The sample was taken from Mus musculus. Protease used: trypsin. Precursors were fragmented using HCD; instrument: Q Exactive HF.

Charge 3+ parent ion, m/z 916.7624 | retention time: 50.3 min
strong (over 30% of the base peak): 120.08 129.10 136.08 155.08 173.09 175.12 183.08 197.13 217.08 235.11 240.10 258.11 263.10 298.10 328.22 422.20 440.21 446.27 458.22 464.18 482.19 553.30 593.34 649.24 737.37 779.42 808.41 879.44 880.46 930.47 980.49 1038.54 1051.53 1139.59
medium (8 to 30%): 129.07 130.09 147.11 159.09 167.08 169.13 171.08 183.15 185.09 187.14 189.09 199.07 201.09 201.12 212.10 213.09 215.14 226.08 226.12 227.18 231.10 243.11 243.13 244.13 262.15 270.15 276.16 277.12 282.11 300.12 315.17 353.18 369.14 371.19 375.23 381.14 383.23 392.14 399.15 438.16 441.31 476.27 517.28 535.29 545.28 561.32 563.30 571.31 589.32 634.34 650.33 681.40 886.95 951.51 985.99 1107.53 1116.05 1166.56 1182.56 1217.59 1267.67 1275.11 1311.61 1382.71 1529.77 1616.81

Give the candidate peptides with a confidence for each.
EADTTENQSGVSFDKTSATWFALSR - very strong, 99%

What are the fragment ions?
1051.53 (y19++), 1139.59 (y10+), 880.46 (y7+), 1038.54 (y9+), 175.12 (y1+), 120.08 (Imm-F), 173.09 (a2+), 183.08 (b2-H2O+), 593.34 (y5+), 779.42 (y6+), 298.10 (b3-H2O+), 930.47 (y17++), 446.27 (y4+), 399.15 (b4-H2O+), 226.12 (SGV-H2O internal), 1166.56 (y21++), 1267.67 (y11+), 1616.81 (y14+), 886.95 (y16++), 951.51 (y8+), 1116.05 (y20++), 262.15 (y2+), 1382.71 (y12+), 201.09 (b2+), 244.13 (SGV internal), 159.09 (Imm-W), 375.23 (y3+), 1107.53 (y20-NH3++), 1529.77 (y13+), 985.99 (y18-NH3++), 634.34 (y11++)

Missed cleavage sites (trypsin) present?
Cleavage did not occur after K15; the total is 1.

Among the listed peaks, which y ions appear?
y1, y2, y3, y4, y5, y6, y7, y8, y9, y10, y11, y12, y13, y14, y16, y17, y19, y20 and y21.

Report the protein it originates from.
Sodium/potassium-transporting ATPase subunit alpha-1 (Atp1a1, Q8VDN2), residues 399 to 423.

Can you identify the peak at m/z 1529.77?
m/z 1529.77: y13+, the last 13 residues (FDKTSATWFALSR), charge 1+.